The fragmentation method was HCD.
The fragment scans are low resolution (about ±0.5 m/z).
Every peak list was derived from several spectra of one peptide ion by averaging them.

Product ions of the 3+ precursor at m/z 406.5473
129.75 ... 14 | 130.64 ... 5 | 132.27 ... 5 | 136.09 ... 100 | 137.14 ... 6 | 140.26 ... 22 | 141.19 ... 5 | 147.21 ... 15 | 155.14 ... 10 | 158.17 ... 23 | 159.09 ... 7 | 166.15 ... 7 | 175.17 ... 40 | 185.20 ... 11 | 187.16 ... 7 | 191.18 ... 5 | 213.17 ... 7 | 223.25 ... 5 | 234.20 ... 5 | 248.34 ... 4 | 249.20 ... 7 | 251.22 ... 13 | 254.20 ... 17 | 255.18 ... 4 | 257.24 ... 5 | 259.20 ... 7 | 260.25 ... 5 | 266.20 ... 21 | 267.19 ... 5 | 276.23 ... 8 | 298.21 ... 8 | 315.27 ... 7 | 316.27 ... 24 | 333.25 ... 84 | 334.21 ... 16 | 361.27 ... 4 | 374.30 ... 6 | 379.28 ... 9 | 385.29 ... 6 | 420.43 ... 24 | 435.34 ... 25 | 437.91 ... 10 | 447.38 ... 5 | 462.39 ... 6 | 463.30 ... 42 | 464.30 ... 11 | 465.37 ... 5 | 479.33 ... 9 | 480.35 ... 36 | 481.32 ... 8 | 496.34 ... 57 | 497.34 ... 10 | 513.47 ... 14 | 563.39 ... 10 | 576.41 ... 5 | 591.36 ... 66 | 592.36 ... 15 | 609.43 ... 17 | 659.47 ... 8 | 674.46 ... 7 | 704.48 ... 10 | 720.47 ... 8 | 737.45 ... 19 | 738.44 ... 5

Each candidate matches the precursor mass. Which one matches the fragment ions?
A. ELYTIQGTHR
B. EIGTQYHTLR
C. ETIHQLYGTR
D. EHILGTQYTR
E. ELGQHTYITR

Option C: ETIHQLYGTR.

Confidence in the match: 0.99
Identified fragments: immonium Y = 136.09 | y1-NH3+ = 158.17 | y1+ = 175.17 | b2-H2O+ = 213.17 | y2-NH3+ = 259.20 | y2+ = 276.23 | y3-H2O+ = 315.27 | a3+ or y3-NH3+ = 316.27 | y3+ = 333.25 | y7++ = 437.91 | y4-NH3+ = 479.33 | y4+ = 496.34 | y4+ M+1 = 497.34 | b9-H2O++ = 513.47 | b5-H2O+ or y5-H2O+ = 591.36 | y5+ or b5+ = 609.43 | b6-H2O+ = 704.48 | y6-NH3+ = 720.47 | y6+ = 737.45 | y6+ M+1 = 738.44